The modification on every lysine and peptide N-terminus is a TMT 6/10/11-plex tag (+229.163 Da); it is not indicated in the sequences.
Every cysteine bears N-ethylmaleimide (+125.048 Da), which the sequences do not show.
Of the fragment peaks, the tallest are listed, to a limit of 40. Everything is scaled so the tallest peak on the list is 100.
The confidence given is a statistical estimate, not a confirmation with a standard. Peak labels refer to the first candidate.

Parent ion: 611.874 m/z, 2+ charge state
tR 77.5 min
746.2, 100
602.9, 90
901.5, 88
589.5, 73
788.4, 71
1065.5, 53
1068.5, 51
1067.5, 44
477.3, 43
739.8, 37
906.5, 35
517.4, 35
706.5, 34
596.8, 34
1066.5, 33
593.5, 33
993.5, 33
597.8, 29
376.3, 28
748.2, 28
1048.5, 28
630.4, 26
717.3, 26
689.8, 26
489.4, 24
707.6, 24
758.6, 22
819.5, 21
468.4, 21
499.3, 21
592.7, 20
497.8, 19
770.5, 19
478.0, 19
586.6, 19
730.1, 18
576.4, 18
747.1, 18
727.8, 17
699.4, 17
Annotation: y5 = 593.5 | y6 +I = 706.5 | y7 +L = 819.5 | y8 +S = 906.5 | b3 +SSL = 517.4 | b4 +I = 630.4 | b5 +S = 717.3 | b6 +A = 788.4 | b7 +L = 901.5 | b8 +F = 1048.5 | y5-NH3 = 576.4 | b3-H2O = 499.3 | b5-H2O = 699.4 | b6-H2O = 770.5 | a2 = 376.3 | a3 or y4-NH3 = 489.4 | precursor-H2O++ = 602.9
Suggested sequence: SSLISALFR [almost certain, 99%]
Mods: only the fixed ones; Molecular formula: C53[13C]4H96N13[15N]O15; Monoisotopic mass: 1221.7284 Da; Share of listed intensity explained: 44%; Protein's organism: Mus musculus

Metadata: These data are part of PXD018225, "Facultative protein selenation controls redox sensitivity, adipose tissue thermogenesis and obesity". Biological source: Mus musculus. Enzyme used for proteolysis: trypsin. How were the spectra acquired? On LTQ Orbitrap Velos, using CID. MS2 resolution: low (0.5 m/z tolerance).